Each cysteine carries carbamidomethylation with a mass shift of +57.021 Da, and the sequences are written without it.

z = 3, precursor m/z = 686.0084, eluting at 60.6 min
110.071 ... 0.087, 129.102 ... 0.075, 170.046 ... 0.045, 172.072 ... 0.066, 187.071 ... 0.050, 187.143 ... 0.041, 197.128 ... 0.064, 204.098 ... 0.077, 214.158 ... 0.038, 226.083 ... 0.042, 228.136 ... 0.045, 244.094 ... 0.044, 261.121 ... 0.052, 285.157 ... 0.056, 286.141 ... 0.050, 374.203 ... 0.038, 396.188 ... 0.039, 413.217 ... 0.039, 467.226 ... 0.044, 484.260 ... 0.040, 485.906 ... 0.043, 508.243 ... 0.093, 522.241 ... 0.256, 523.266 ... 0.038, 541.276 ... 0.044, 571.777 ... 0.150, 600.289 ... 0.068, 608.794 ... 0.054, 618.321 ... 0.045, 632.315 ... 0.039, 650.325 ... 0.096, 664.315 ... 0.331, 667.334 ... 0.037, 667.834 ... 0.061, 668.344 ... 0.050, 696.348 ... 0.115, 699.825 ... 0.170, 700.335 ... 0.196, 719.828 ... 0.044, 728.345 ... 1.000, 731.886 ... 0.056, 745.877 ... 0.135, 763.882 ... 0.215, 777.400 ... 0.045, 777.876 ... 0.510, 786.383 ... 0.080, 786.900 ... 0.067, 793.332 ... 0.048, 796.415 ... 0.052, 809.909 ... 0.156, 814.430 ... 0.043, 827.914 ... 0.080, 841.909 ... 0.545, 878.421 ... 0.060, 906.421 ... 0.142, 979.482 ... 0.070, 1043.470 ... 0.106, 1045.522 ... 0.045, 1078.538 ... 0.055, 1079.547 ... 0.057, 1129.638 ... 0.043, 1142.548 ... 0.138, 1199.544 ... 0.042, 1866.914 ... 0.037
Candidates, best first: {"M(+15.99)RECISIHVGQAGVQIGNA": "secure"}
PTMs: oxidation on M1
Chemical formula: C84H142N28O28S2
Monoisotopic mass: 2054.9990 Da
Mass error: +2.1 ppm
Explained intensity: 62%
Backbone bonds with an ion: 12 of 18
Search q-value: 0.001
Measured neutral mass: 2055.003 Da
Specificity: one end was not made by the enzyme
Order not fixed by the main ion series: M1-S6, N18-A19
Identified fragments: 728.345: b13++; 841.909: b15++; 777.876: b14++; 664.315: b11++; 522.241: b8++; 699.825: b12++; 571.777: b9++; 906.421: b7; 1142.548: b9; 1043.470: b8; 110.071: imm(H); 204.098: y2; 979.482: b8-CH4SO; 600.289: b10++; 172.072: int. GN; 878.421: a7; 285.157: int. VGQ; 261.121: y3; 187.071: y2-NH3; 793.332: b6; 228.136: int. VQ; 244.094: y3-NH3; 719.828: b13-NH3++; 413.217: int. QIGN; 374.203: y4

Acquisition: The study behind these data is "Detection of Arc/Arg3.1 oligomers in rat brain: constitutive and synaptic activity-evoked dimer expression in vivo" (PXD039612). Species of origin: Rattus norvegicus. The sample was digested using trypsin. Fragmentation: HCD; instrument: Orbitrap Exploris 480.